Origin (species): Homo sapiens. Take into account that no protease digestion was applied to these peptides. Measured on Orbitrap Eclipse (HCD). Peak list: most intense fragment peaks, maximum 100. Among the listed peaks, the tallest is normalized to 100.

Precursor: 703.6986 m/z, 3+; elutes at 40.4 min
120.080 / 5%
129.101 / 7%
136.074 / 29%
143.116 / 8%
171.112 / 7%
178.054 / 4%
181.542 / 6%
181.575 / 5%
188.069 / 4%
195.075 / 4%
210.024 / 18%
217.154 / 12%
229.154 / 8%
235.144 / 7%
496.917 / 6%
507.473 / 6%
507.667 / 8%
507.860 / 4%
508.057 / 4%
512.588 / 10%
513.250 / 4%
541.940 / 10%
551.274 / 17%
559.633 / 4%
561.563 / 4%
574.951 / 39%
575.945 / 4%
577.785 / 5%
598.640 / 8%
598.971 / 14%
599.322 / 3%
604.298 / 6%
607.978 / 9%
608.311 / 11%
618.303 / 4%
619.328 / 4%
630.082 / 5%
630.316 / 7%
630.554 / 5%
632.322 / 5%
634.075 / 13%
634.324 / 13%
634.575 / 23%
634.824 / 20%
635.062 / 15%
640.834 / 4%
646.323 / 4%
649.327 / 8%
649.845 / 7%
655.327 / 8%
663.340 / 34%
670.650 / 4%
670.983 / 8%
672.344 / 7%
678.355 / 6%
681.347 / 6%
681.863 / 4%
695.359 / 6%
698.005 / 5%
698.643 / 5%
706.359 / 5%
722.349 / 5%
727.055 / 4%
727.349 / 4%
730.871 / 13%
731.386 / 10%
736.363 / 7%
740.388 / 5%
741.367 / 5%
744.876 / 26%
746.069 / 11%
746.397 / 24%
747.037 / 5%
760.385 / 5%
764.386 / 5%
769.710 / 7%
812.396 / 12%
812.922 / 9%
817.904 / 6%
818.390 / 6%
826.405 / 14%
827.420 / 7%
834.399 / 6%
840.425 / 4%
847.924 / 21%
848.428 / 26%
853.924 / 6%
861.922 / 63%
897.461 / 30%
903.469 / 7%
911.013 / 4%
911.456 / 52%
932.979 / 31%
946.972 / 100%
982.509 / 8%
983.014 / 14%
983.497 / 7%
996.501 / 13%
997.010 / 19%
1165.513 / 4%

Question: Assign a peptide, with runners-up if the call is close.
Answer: VYGTERQPRTHYYAVAVV [confident, 99%]

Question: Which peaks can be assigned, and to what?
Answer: b16++ 946.972; b14++ 861.922; b15++ 911.456; b11++ 663.340; imm. Y 136.074; b12++ 744.876; y17-NH3++ 997.010; b13++ 826.405; b17++ 996.501; y2 217.154; internal PRTHY 655.327; a2 235.144; b12-NH3++ 736.363; b13-NH3++ 817.904; a6 678.355; internal PRTHYY 818.390; b7 834.399; b6 706.359

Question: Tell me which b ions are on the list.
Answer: b6, b7, b11, b12, b13, b14, b15, b16 and b17.